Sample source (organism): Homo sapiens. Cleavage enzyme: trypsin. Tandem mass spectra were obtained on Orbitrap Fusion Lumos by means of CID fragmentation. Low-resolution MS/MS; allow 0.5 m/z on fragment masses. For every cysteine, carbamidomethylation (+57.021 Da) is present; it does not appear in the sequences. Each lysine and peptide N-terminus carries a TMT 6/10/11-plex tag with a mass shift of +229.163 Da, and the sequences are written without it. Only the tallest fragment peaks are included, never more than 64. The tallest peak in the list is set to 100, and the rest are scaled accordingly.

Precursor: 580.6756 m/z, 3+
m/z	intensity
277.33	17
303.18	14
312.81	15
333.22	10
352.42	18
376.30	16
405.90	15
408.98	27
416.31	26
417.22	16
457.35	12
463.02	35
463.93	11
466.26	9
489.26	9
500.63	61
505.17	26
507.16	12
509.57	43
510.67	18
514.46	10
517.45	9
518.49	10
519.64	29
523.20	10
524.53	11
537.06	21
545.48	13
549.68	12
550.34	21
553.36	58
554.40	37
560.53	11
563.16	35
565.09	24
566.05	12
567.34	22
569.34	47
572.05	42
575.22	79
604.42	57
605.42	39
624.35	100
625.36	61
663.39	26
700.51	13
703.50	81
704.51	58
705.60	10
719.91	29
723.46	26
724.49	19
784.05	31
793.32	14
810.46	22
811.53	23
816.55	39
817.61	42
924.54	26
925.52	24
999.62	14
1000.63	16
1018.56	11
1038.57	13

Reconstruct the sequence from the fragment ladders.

The neutral mass of the precursor (m/z 580.6756, 3+) is 1739.005 Da.

Reading the y ions from the C-terminus, with water plus a proton (19.018) as the start:
y2 303.18: +284.16 = a mass that would fit F + H, or H + M(+15.99), or Q + R
y3 416.31: +113.13 = L/I
y4 553.36: +137.05 = H
y5 624.35: +70.99 = A
y6 723.46: +99.11 = V
y7 810.46: +87.00 = S
y8 924.54: +114.08 = N
Difference between MH+ and the last y ion: 815.47 = a gap that this step does not resolve

Start at 1.007 (a proton) and follow the b series from the N-terminus:
b2 457.35: +456.34 = a mass that would fit A + R, or L/I + N, or Q + V, after taking off the terminal +229.16
b3 604.42: +147.07 = F
b4 703.50: +99.08 = V
b5 816.55: +113.05 = L/I

From these steps alone: {456.34}FVLNSVAHL{284.16}. L = Leu or Ile.

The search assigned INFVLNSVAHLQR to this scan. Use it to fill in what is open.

(tmt)-IN accounts for the 456.34 gap (calc. 456.290).
QR accounts for the 284.16 gap (calc. 284.160).
Total: 1739.005 Da calculated, 1739.005 Da from the precursor.

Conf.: 99%
Annotated peaks: 277.33 y4++; 303.18 y2; 312.81 y5++; 405.90 y7++; 416.31 y3; 457.35 b2; 463.02 y8++; 509.57 b7++; 519.64 y9++; 553.36 y4; 604.42 b3; 624.35 y5; 703.50 b4; 723.46 y6; 810.46 y7; 816.55 b5; 924.54 y8; 999.62 b7-H2O